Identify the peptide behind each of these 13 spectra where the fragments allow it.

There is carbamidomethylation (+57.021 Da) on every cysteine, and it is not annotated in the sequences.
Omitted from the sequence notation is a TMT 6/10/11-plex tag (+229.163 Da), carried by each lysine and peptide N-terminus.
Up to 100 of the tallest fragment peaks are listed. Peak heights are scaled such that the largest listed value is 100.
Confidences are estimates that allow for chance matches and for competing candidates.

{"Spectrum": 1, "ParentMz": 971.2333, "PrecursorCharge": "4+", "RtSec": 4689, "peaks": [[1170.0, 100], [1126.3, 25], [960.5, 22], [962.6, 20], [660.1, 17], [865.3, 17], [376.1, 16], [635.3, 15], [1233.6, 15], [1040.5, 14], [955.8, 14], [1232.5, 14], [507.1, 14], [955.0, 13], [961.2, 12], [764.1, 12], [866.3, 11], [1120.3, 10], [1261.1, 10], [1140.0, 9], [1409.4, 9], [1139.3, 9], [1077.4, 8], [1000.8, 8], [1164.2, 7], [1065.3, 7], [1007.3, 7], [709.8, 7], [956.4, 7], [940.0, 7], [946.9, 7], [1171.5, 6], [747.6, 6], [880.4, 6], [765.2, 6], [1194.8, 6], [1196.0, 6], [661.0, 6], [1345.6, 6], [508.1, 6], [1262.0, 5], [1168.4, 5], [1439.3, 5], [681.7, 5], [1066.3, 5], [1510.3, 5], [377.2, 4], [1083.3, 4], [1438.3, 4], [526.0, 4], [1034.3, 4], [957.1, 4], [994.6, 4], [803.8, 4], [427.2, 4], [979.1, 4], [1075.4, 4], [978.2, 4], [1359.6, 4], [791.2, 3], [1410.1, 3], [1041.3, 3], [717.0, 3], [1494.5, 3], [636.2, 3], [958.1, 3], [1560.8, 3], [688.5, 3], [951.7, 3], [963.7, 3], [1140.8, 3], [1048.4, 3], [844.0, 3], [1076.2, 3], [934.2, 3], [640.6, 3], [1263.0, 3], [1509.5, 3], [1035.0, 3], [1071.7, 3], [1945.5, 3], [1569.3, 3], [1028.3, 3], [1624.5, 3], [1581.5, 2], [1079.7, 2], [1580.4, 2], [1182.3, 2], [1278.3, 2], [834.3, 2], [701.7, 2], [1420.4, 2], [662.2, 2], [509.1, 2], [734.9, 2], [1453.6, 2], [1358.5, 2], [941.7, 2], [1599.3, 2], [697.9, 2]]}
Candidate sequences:
1) SNTQPSSCSSEVSKPDGAGEGPAQSLTEQMK (0.99)
Molecular formula: C151[13C]12H268N41[15N]3O60S2 | Backbone bonds with an ion: 11 of 30 | Source protein: Sequestosome-1 (Sqstm1, Q64337) | Protein positions: 284-314 | Taxon: Mus musculus | Residues the ladder does not order: S1-Q4, P5-D16, G17-A18, G19-E20, P22-Q24, S25-L26
Assignments: 376.1 -> y1, 377.2 -> y1+i, 507.1 -> y2, 508.1 -> y2+i, 635.3 -> y3, 636.2 -> y3+i, 660.1 -> b4, 661.0 -> b4+i, 764.1 -> y4, 765.2 -> y4+i, 865.3 -> y5, 866.3 -> y5+i, 960.5 -> b14-H2O^2 or y6-H2O, 961.2 -> y6-NH3, 1048.4 -> y7-NH3, 1065.3 -> y7, 1066.3 -> y7+i, 1075.4 -> b16^2, 1140.0 -> b18^2, 1232.5 -> b20^2, 1261.1 -> b21^2, 1409.4 -> b24^2

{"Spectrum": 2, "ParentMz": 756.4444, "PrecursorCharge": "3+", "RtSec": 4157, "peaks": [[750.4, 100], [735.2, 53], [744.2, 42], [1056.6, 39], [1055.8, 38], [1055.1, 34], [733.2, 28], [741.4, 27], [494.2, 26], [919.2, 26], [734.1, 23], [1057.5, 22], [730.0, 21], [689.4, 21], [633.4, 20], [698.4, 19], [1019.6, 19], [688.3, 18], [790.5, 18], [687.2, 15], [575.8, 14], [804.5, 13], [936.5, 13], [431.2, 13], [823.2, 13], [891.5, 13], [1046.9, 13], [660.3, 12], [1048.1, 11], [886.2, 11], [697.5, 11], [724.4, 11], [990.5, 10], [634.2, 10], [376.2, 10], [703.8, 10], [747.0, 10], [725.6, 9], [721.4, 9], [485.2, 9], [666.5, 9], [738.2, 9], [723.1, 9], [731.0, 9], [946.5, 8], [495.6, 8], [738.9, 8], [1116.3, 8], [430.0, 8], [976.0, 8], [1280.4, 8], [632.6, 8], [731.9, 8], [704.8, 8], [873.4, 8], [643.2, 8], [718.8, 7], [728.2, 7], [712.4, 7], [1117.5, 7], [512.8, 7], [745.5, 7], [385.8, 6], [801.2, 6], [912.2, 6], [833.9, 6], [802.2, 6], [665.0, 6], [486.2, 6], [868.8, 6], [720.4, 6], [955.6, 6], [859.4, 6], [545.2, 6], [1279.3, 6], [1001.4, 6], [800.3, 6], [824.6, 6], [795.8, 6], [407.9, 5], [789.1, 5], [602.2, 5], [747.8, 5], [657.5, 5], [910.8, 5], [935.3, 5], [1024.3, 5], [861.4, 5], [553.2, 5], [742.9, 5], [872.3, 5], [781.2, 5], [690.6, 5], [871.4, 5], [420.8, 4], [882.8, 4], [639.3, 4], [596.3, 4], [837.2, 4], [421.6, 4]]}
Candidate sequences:
1) SLTEYLQNVEQKK (0.99)
Molecular formula: C93[13C]12H174N21[15N]3O30 | Backbone bonds with an ion: 11 of 12 | Source protein: Kinesin-1 heavy chain (Kif5b, Q61768) | Protein positions: 645-657 | Taxon: Mus musculus | Residues the ladder does not order: N8-V9
Assignments: 376.2 -> y1, 430.0 -> b2, 431.2 -> y3^2, 602.2 -> y6^2, 660.3 -> b4, 666.5 -> y7^2, 703.8 -> b10^2, 723.1 -> y8^2, 733.2 -> y2, 750.4 -> p-H2O^3, 804.5 -> y9^2, 823.2 -> b5, 861.4 -> y3, 868.8 -> y10^2, 936.5 -> b6, 946.5 -> b12^2, 976.0 -> y12^2, 990.5 -> y4

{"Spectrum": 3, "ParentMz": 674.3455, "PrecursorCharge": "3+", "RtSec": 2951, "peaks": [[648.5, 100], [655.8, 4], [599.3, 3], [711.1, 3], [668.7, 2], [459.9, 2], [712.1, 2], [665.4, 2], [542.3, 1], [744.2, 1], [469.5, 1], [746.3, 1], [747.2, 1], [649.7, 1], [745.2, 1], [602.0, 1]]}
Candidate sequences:
1) LHSNPSAFNIYCNVR (0.60)
Assignments: 459.9 -> b7-H2O^2, 599.3 -> b9^2, 655.8 -> b10^2

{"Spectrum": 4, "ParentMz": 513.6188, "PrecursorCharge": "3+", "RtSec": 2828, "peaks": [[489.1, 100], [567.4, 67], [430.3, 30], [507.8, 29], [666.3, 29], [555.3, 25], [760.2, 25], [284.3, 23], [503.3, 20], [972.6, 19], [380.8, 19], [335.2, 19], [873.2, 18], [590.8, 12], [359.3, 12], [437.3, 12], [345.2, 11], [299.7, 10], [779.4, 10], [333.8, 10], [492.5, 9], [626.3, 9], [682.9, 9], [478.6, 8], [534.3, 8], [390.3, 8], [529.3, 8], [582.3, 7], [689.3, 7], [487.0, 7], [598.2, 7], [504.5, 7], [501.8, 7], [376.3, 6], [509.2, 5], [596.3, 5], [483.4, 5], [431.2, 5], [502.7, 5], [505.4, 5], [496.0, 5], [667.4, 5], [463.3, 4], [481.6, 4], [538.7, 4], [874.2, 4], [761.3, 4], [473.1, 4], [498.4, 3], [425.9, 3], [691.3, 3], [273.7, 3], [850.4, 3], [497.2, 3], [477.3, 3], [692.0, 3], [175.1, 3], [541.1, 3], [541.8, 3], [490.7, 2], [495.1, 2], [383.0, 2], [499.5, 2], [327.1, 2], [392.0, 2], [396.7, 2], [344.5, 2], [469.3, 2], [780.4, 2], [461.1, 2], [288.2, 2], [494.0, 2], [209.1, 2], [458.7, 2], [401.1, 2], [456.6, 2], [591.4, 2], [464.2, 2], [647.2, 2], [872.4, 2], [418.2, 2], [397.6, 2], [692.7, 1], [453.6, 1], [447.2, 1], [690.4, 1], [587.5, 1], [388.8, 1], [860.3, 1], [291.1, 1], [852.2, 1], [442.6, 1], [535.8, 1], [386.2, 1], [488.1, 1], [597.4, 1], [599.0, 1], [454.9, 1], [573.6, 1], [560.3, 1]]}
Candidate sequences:
1) NGQCALVHAALR (0.99)
Molecular formula: C62[13C]4H112N21[15N]O18S | Backbone bonds with an ion: 9 of 11 | Source protein: Protein TANC2 (Tanc2, A2A690) | Protein positions: 950-961 | Taxon: Mus musculus | Residues the ladder does not order: N1-Q3
Assignments: 175.1 -> y1, 284.3 -> y5^2 or y8^3, 333.8 -> y6^2, 345.2 -> b4^2, 359.3 -> y3, 390.3 -> y7^2, 425.9 -> y8^2, 430.3 -> y4, 431.2 -> y4+i, 437.3 -> b6^2, 507.8 -> p-H2O^3, 529.3 -> b3, 555.3 -> b8^2, 567.4 -> y5, 590.8 -> b9^2, 626.3 -> b10^2, 666.3 -> y6, 667.4 -> y6+i, 682.9 -> b11^2, 689.3 -> b4, 690.4 -> b4+i, 760.2 -> b5, 761.3 -> b5+i, 779.4 -> y7, 780.4 -> y7+i, 850.4 -> y8, 873.2 -> b6, 874.2 -> b6+i, 972.6 -> b7

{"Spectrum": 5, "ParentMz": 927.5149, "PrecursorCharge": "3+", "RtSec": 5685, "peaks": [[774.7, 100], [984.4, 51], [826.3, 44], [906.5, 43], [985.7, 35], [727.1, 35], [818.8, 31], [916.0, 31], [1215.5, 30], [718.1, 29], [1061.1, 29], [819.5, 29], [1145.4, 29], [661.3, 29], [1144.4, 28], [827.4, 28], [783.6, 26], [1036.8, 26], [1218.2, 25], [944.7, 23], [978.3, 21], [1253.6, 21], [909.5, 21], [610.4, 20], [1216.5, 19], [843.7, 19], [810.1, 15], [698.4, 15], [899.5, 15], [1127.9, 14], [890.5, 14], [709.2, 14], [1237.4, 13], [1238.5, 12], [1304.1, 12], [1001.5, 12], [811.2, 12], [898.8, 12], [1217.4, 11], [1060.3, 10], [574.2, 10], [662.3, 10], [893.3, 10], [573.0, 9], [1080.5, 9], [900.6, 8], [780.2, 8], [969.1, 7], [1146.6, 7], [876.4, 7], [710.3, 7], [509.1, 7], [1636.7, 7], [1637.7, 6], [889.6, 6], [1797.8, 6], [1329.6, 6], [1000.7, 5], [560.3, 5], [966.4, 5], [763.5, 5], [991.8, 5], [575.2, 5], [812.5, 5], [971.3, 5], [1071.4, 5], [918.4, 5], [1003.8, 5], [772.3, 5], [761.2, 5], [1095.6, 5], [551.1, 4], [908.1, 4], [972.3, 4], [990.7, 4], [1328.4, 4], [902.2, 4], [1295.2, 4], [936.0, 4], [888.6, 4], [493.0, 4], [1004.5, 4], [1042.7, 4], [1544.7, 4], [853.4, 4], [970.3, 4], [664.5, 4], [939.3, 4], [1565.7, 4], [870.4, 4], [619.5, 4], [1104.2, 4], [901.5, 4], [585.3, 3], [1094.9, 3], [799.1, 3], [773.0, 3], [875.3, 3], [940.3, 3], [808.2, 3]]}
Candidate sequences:
1) QVQIQPNTVNTLACPLLSNLATR (0.99)
Molecular formula: C117[13C]4H207N34[15N]O37S | Backbone bonds with an ion: 12 of 22 | Source protein: Semaphorin-4B (Sema4b, Q62179) | Protein positions: 583-605 | Taxon: Mus musculus | Residues the ladder does not order: Q1-Q3, P6-V9, N10-T11, P15-L17, N19-A21
Assignments: 574.2 -> y5, 575.2 -> y5+i, 585.3 -> b3, 661.3 -> y6, 662.3 -> y6+i, 698.4 -> b4, 727.1 -> b11^2, 772.3 -> y14^2, 783.6 -> b12^2, 818.8 -> b13^2, 826.3 -> b5, 827.4 -> b5+i, 870.4 -> y8-NH3, 899.5 -> b14^2, 906.5 -> b6-NH3, 966.4 -> y9-H2O, 978.3 -> y18^2, 984.4 -> y9, 1061.1 -> b17^2, 1144.4 -> y10, 1215.5 -> y11, 1216.5 -> y11+i, 1237.4 -> b9, 1238.5 -> b9+i, 1253.6 -> b21^2, 1304.1 -> b22^2, 1565.7 -> b12, 1636.7 -> b13, 1637.7 -> b13+i

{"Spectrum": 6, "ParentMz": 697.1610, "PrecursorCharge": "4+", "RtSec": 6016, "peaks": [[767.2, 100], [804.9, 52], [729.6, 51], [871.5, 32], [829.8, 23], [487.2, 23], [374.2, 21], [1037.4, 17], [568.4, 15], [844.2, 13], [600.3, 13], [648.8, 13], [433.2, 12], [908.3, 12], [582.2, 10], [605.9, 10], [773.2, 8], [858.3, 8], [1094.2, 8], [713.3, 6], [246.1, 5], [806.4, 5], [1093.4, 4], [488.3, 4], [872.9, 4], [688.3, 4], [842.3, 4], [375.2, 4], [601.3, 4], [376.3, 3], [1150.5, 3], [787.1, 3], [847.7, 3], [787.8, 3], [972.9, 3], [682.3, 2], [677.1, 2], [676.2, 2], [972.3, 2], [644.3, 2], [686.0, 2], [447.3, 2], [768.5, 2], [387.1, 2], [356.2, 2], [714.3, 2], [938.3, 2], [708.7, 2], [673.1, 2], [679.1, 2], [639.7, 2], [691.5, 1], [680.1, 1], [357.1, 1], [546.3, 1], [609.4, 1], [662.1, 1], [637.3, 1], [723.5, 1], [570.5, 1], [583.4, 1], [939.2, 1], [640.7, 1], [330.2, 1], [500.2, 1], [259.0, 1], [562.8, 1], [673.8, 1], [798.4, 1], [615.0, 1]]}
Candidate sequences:
1) SQVFSKPILDLGAEELILQAR (0.99)
Molecular formula: C121[13C]8H215N29[15N]2O36 | Backbone bonds with an ion: 9 of 20 | Source protein: Armadillo repeat-containing protein 6 (Armc6, Q8BNU0) | Protein positions: 412-432 | Taxon: Mus musculus | Residues the ladder does not order: S1-K6, P7-L11, G12-A13, A20-R21
Assignments: 246.1 -> y2, 374.2 -> y3, 375.2 -> y3+i, 487.2 -> y4, 488.3 -> y4+i, 568.4 -> b6^2, 582.2 -> y5-H2O, 583.4 -> y5-H2O+i, 600.3 -> y5, 601.3 -> y5+i, 713.3 -> y6, 714.3 -> y6+i, 729.6 -> b9^2 or b16^3, 842.3 -> y7, 844.2 -> b11^2, 908.3 -> b13^2, 1037.4 -> b15^2, 1093.4 -> b16^2

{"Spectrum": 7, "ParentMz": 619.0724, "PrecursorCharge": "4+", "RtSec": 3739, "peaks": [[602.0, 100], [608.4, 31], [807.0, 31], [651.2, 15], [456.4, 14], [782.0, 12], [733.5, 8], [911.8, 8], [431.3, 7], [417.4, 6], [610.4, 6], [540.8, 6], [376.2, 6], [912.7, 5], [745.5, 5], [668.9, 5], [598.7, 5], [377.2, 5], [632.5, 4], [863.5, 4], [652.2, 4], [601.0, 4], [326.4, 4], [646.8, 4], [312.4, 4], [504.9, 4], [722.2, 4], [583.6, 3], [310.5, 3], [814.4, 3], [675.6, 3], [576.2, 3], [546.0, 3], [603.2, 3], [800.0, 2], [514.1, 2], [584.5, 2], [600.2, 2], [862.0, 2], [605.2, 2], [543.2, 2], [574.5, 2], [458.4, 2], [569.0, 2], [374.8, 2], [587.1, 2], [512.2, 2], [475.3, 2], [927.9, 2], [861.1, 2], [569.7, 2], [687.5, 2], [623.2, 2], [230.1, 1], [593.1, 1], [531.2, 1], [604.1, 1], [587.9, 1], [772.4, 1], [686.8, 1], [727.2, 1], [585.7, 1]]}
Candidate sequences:
1) HFHPLFEYFDYESRK (0.99)
Molecular formula: C113[13C]8H167N25[15N]2O29 | Backbone bonds with an ion: 6 of 14 | Source protein: Vacuolar protein sorting-associated protein 35 (Vps35, Q9EQH3) | Protein positions: 420-434 | Taxon: Mus musculus | Residues the ladder does not order: H1-H3, P4-L5, Y8-D10, Y11-R14
Assignments: 376.2 -> y1, 456.4 -> y5^2, 608.4 -> y12^3, 651.2 -> b3 or b8^2, 668.9 -> y8^2, 733.5 -> y9^2, 782.0 -> b10^2, 807.0 -> y10^2

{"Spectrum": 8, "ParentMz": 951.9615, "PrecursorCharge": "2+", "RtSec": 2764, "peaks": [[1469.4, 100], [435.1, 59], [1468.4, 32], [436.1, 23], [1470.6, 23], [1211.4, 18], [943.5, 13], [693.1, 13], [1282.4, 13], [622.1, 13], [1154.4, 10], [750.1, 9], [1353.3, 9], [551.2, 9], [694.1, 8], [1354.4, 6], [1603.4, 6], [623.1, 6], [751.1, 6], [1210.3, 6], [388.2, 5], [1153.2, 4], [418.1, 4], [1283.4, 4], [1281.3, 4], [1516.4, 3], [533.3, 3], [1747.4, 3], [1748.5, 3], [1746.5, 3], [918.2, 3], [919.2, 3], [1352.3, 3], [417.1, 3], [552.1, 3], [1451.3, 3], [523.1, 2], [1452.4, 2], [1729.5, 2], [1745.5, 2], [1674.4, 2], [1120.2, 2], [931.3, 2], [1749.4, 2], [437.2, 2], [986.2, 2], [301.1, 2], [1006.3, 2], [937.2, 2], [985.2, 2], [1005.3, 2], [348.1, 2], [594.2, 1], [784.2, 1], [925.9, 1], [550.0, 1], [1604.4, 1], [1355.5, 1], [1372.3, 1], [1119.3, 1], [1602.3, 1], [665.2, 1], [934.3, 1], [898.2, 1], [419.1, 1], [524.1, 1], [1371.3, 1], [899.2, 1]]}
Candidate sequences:
1) ASYAAGPASNYADPYR (0.99)
Molecular formula: C82[13C]4H124N21[15N]O27 | Backbone bonds with an ion: 10 of 15 | Source protein: Catenin delta-2 (Ctnnd2, O35927) | Protein positions: 486-501 | Taxon: Mus musculus | Residues the ladder does not order: A1-S2, P7-A8, N10-Y11, P14-R16
Assignments: 388.2 -> b2, 417.1 -> y3-H2O, 418.1 -> y3-NH3, 419.1 -> y3-NH3+i, 435.1 -> y3, 436.1 -> y3+i, 523.1 -> a3, 550.0 -> y4, 551.2 -> b3, 552.1 -> b3+i, 622.1 -> b4, 623.1 -> b4+i, 693.1 -> b5, 750.1 -> b6, 898.2 -> y7, 918.2 -> b8, 1005.3 -> b9, 1153.2 -> y10, 1210.3 -> y11, 1281.3 -> y12, 1282.4 -> b11, 1283.4 -> b11+i, 1352.3 -> y13, 1353.3 -> b12, 1354.4 -> b12+i, 1451.3 -> b13-NH3, 1452.4 -> b13-NH3+i, 1468.4 -> b13

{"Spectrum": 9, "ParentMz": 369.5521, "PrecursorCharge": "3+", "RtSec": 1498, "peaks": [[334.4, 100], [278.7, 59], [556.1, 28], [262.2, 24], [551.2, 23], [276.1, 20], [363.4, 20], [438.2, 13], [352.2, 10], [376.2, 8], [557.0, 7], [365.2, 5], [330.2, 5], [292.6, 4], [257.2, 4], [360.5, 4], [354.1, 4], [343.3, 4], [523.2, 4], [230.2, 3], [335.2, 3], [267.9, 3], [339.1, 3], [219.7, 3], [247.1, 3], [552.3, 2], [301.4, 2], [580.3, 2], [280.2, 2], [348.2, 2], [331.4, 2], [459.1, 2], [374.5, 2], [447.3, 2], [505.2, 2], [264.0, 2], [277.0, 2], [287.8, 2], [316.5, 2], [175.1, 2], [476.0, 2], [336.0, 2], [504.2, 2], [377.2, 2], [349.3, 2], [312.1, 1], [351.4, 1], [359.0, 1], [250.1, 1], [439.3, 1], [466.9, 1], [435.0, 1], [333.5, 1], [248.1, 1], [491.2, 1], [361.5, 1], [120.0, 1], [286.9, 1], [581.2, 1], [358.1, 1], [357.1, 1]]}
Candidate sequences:
1) HALPFHR (0.98)
Molecular formula: C49[13C]4H80N15[15N]O10 | Backbone bonds with an ion: 2 of 6 | Source protein: Zinc finger protein neuro-d4 (Dpf1, Q9QX66) | Protein positions: 231-237 | Taxon: Mus musculus | Residues the ladder does not order: H1-A2, P4-R7
Assignments: 276.1 -> b3^2, 278.7 -> y4^2, 339.1 -> a1, 363.4 -> p-H2O^3, 438.2 -> b2, 439.3 -> b2+i, 523.2 -> a3, 551.2 -> b3, 552.3 -> b3+i, 556.1 -> y4, 557.0 -> y4+i

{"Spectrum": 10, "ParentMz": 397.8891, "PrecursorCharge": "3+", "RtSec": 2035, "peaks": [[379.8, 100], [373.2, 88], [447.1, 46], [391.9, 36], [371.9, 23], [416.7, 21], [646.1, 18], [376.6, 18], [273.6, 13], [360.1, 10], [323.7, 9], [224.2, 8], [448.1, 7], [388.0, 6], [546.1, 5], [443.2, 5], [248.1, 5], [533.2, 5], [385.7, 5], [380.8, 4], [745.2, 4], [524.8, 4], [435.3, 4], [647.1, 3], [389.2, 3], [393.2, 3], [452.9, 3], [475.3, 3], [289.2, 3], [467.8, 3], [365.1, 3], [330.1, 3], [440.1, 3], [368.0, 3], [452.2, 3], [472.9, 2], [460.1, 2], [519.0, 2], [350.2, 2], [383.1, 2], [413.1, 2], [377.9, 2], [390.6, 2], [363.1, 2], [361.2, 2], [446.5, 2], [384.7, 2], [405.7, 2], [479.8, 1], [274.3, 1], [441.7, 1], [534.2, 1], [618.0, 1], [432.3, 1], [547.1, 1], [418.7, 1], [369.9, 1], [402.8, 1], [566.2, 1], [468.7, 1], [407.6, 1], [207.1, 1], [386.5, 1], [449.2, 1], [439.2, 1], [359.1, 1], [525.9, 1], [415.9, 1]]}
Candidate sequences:
1) SSELVSANR (0.99)
Molecular formula: C46[13C]4H87N14[15N]O18 | Backbone bonds with an ion: 5 of 8 | Source protein: Antithrombin-III (SERPINC1, P41361) | Protein positions: 170-178 | Taxon: Bos taurus | Residues the ladder does not order: S1-E3, N8-R9
Assignments: 224.2 -> y4^2, 273.6 -> y5^2, 323.7 -> b4^2, 330.1 -> y6^2, 360.1 -> y3, 361.2 -> y3+i, 373.2 -> b5^2, 391.9 -> p-H2O^3, 416.7 -> b6^2, 447.1 -> y4, 448.1 -> y4+i, 452.2 -> b7^2, 533.2 -> b3, 534.2 -> b3+i, 546.1 -> y5, 547.1 -> y5+i, 646.1 -> b4, 647.1 -> b4+i, 745.2 -> b5

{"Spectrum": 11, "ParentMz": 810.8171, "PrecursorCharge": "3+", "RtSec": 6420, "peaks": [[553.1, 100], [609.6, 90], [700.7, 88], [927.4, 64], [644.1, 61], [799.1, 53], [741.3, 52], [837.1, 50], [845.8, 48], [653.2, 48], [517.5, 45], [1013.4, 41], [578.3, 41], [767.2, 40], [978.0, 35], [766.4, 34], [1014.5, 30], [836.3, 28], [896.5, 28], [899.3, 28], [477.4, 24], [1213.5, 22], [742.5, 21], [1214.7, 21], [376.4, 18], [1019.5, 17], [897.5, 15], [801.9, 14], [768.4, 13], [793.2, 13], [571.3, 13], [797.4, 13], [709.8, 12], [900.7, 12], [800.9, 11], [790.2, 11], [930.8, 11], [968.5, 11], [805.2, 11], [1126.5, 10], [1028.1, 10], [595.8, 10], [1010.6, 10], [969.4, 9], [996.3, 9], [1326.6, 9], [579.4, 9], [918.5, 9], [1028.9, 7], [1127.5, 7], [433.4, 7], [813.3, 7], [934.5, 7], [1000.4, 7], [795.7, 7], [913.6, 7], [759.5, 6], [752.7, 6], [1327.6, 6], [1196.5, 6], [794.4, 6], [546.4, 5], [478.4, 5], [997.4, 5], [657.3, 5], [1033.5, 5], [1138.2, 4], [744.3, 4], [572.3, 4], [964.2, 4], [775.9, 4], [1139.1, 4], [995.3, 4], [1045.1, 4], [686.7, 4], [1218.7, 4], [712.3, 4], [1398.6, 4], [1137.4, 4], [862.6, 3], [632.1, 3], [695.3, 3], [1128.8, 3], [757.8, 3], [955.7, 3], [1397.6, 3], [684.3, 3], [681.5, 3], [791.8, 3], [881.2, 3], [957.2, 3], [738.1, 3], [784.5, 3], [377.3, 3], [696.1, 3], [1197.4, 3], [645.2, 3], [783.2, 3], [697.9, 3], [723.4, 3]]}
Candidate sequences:
1) ILDLLVHAISINSAYTTK (0.99)
Molecular formula: C106[13C]8H190N24[15N]2O31 | Backbone bonds with an ion: 14 of 17 | Source protein: Calcium-transporting ATPase (Atp2b3, Q0VF55) | Protein positions: 508-525 | Taxon: Mus musculus | Residues the ladder does not order: I1-D3, S13-A14
Assignments: 376.4 -> y1, 377.3 -> y1+i, 477.4 -> y2, 478.4 -> y2+i, 517.5 -> b7^2, 553.1 -> b8^2 or b3-H2O, 571.3 -> b3, 572.3 -> b3+i, 578.3 -> y3, 579.4 -> y3+i, 609.6 -> b9^2, 653.2 -> b10^2, 684.3 -> b4, 709.8 -> b11^2, 723.4 -> y4-H2O, 741.3 -> y4, 742.5 -> y4+i, 766.4 -> b12^2, 797.4 -> b5, 800.9 -> b13-H2O^2, 836.3 -> b14-H2O^2, 845.8 -> b14^2, 896.5 -> b6, 897.5 -> b6+i, 899.3 -> y6, 927.4 -> b15^2, 930.8 -> y15^2, 968.5 -> b16-H2O^2, 978.0 -> b16^2, 996.3 -> y7-NH3, 997.4 -> y7-NH3+i, 1013.4 -> y7, 1014.5 -> y7+i, 1019.5 -> b17-NH3^2 or b17-H2O^2, 1028.1 -> b17^2, 1033.5 -> b7, 1126.5 -> y8, 1127.5 -> y8+i, 1213.5 -> y9, 1326.6 -> y10, 1327.6 -> y10+i, 1397.6 -> y11, 1398.6 -> y11+i

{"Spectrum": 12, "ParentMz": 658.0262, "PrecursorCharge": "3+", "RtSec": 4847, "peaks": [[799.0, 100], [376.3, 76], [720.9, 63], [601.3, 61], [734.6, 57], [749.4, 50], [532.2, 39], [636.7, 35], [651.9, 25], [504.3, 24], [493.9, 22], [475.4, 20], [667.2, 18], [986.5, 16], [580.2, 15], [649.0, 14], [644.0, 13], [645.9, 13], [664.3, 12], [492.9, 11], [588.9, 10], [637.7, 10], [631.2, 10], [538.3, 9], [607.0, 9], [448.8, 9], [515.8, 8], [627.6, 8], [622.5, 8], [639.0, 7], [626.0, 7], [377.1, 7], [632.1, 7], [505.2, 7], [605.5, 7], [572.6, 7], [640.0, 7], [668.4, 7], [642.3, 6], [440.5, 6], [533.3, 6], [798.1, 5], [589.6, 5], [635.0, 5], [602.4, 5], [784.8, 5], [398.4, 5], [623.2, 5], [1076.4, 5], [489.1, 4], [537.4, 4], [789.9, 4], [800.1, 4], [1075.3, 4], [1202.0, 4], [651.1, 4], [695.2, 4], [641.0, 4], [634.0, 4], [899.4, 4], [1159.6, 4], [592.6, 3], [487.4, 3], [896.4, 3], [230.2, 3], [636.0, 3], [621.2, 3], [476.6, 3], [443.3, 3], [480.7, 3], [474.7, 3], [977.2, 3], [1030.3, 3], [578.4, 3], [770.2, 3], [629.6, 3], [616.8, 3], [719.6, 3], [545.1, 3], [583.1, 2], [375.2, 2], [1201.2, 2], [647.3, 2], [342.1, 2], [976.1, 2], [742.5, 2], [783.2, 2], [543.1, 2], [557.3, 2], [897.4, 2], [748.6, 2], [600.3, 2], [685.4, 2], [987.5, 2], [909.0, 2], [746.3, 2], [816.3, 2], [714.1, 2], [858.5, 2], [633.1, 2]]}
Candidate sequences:
1) TPDVQESPEDLGVK (0.99)
Molecular formula: C80[13C]8H144N18[15N]2O30 | Backbone bonds with an ion: 7 of 13 | Source protein: Ubiquitin carboxyl-terminal hydrolase 16 (Usp16, Q99LG0) | Protein positions: 525-538 | Taxon: Mus musculus | Residues the ladder does not order: T1-V4, Q5-E6, S7-E9
Assignments: 376.3 -> y1, 475.4 -> y2, 476.6 -> y2+i, 493.9 -> y7^2 or b7^2, 532.2 -> y3, 533.3 -> y3+i, 607.0 -> b9^2, 642.3 -> b4, 664.3 -> b10^2, 720.9 -> b11^2, 749.4 -> b12^2, 799.0 -> b13^2, 899.4 -> b6, 986.5 -> b7 or y7

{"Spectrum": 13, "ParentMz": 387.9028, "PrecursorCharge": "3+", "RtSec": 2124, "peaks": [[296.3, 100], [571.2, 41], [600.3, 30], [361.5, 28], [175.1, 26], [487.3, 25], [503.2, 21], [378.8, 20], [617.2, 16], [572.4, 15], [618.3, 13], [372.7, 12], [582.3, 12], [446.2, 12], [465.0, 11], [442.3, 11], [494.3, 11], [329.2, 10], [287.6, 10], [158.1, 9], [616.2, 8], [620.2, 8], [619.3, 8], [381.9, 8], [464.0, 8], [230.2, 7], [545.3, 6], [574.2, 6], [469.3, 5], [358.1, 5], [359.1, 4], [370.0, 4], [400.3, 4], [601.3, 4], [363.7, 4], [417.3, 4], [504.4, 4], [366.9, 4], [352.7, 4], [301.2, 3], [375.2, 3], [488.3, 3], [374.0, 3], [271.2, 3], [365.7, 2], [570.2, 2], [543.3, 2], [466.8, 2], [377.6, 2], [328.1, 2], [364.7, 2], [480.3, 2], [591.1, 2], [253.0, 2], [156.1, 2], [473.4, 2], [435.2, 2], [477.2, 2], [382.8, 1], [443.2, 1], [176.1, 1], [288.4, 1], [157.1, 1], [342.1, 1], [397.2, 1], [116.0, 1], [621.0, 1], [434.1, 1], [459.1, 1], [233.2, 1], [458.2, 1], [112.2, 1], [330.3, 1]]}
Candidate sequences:
1) VIEPYRR (0.95)
Molecular formula: C50[13C]4H89N14[15N]O13 | Backbone bonds with an ion: 5 of 6 | Source protein: Protein prune homolog 2 (Prune2, Q52KR3) | Protein positions: 2882-2888 | Taxon: Mus musculus | Residues the ladder does not order: Y5-R6
Assignments: 158.1 -> y1-NH3, 175.1 -> y1, 296.3 -> y4^2, 301.2 -> a1, 329.2 -> b1, 417.3 -> y6^2, 442.3 -> b2, 443.2 -> b2+i, 494.3 -> y3, 543.3 -> a3, 571.2 -> b3

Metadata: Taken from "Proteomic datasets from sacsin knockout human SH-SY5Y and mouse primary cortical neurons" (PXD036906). organism=Mus musculus. Lysates acetone precipitated, reduced, alkylated, trypsin digested, TMT labelled and mixed, high pH reversed-phase fractionated into 24 concatenated fractions; nanoLC C18 on Orbitrap Fusion Lumos in SPS-MS3 mode. Protease: trypsin. Fragmentation = CID. Fragment tolerance: 0.5 m/z.